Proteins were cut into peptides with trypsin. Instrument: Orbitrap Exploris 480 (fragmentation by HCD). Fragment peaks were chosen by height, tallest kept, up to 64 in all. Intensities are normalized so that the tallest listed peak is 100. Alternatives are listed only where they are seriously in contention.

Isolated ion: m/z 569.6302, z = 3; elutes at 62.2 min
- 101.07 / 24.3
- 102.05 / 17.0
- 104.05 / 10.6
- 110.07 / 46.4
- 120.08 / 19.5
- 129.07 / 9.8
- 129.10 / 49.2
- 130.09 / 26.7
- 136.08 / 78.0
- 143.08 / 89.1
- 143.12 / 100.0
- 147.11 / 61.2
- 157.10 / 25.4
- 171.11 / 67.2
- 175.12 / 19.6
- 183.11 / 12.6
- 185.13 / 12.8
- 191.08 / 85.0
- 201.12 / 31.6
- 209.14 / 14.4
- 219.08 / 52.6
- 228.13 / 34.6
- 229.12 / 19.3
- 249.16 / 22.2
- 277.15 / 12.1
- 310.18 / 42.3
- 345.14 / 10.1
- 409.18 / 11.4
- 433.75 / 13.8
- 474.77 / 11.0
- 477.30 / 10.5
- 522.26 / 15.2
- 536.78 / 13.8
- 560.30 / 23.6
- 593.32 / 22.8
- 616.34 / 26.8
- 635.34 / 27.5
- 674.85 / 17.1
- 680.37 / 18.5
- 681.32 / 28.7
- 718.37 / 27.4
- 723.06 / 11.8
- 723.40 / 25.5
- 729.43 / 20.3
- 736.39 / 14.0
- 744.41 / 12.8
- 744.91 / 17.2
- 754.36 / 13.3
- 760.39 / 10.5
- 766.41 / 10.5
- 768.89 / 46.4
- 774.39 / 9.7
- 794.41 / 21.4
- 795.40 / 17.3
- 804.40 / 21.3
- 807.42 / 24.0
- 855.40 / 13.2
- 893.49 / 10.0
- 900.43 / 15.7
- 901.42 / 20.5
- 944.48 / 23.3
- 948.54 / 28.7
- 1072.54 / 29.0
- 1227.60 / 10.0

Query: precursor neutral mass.
1705.869 Da, i.e. (m/z − 1.00728) × 3.

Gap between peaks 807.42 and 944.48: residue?
Observed difference: 137.06. Matching residue: histidine (H). Residue mass: 137.06.

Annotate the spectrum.
mz,ion
147.11,y1 +K
310.18,y2 +Y
736.39,y6
807.42,y7 +A
944.48,y8 +H
593.32,y11(2+) +LGA
674.85,y12(2+) +Y
718.37,y13(2+) +S
768.89,y14(2+) +T
804.40,y15(2+) +A
171.11,b2 +VA
635.34,b6
1072.54,b11
536.78,b11(2+)
129.10,y1-18
130.09,y1-17
795.40,y15-18(2+)
143.12,a2
101.07,internal GA-28
129.07,internal GA
201.12,internal VE-28
229.12,internal VE
249.16,internal YL-28
277.15,internal YL
102.05,Imm-E
110.07,Imm-H
136.08,Imm-Y

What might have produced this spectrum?
VATSYLGAHATPVEYK [firm, 99%]